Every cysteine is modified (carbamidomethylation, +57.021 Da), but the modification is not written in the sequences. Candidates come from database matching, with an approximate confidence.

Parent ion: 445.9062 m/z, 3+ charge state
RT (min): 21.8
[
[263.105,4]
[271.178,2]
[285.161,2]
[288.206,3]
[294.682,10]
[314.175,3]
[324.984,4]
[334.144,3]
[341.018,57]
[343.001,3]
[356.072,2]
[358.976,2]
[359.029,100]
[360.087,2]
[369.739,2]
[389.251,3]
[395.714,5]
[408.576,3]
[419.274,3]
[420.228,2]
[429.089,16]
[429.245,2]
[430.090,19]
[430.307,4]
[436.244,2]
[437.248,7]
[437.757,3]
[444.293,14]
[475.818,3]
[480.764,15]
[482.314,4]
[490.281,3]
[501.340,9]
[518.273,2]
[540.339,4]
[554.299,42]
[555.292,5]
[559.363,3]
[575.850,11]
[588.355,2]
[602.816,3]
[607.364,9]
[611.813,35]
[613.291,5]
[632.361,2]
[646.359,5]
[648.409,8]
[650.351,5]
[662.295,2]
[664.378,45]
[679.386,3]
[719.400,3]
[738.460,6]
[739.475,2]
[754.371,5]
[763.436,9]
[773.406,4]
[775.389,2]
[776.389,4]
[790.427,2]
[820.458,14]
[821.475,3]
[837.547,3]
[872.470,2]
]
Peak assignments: y10²⁺ (554.30); y11²⁺ (611.81); y9²⁺ (480.76); y5²⁺ (294.68); y7²⁺ (395.71); y11-H2O²⁺ (602.82); y8-H2O²⁺ (436.24); y5 (588.36); y7 (790.43); y8-NH3 (872.47)
Putative peptide: IDFAVSDSIGRR
Conf.: 90%
Lower-ranked matches: none found
Modifications: none
Elemental formula: C57H94N18O19
Theoretical neutral mass: 1334.6943 Da
Error: +1.9 ppm
Share of listed intensity explained: 21%
Bond coverage: 5 of 11
Protein: Threonine--tRNA ligase (thrS, Q1D6E3)
Taxon: Myxococcus xanthus
Observed mass: 1334.697 Da
Order taken from the database: A4-V5, S6-D7, S8-R12
Apparently also in the isolation window: AGDFAAIVK (2+, m/z 446.25): y5 (501.34); y6 (648.41); y7 (763.44); y8 (820.46)

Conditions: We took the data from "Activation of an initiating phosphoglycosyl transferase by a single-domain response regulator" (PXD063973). Sample from Myxococcus xanthus DK 1622. The sample: strain: DK1622 background; material: cells. Protease for the digest: trypsin. The measurements used Orbitrap Exploris 480 as the mass spectrometer and HCD for fragmentation.